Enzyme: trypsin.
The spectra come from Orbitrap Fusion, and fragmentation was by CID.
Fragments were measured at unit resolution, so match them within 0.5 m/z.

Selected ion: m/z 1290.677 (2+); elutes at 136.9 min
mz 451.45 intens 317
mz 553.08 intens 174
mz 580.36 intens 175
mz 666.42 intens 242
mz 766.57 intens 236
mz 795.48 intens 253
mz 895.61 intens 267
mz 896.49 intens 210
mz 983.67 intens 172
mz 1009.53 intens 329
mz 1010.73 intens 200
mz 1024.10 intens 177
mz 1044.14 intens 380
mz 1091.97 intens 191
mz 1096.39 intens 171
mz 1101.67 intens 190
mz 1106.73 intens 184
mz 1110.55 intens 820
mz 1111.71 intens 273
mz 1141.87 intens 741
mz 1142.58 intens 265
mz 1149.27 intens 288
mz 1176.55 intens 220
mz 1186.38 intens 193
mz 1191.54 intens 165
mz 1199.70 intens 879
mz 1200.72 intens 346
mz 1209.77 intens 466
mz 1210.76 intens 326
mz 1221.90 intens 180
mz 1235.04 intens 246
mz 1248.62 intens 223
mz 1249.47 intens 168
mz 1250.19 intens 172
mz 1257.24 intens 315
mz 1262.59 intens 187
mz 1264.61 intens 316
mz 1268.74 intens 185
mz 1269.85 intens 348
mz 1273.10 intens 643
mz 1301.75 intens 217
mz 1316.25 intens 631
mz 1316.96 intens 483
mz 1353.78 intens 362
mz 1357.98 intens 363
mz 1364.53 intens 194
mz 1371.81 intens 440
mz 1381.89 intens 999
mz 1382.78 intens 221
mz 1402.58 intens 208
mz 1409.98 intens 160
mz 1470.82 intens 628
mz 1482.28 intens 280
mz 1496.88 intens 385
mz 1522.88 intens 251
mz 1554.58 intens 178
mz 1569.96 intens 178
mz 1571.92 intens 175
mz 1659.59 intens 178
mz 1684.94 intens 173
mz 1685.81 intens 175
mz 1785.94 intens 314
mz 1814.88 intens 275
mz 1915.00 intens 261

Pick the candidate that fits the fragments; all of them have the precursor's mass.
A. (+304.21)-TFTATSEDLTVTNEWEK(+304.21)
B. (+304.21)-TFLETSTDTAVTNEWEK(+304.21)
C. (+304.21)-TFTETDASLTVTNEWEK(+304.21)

Option B, (+304.21)-TFLETSTDTAVTNEWEK(+304.21). The b and y ion matches total 13 for A, 23 for B and 13 for C.

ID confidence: almost certain
Peak identities:
m/z 451.45: y(1)
m/z 580.36: y(2)
m/z 666.42: b(3)
m/z 766.57: y(3)
m/z 795.48: b(4)
m/z 895.61: y(4)
m/z 983.67: b(6)
m/z 1009.53: y(5)
m/z 1010.73: y(5) 13C
m/z 1110.55: y(6)
m/z 1111.71: y(6) 13C
m/z 1199.70: b(8)
m/z 1200.72: b(8) 13C
m/z 1209.77: y(7)
m/z 1210.76: y(7) 13C
m/z 1353.78: b(10)-H2O
m/z 1371.81: b(10)
m/z 1381.89: y(9)
m/z 1382.78: y(9) 13C
m/z 1470.82: b(11)
m/z 1496.88: y(10)
m/z 1571.92: b(12)
m/z 1684.94: y(12)
m/z 1685.81: y(12) 13C
m/z 1785.94: y(13)
m/z 1814.88: b(14)
m/z 1915.00: y(14)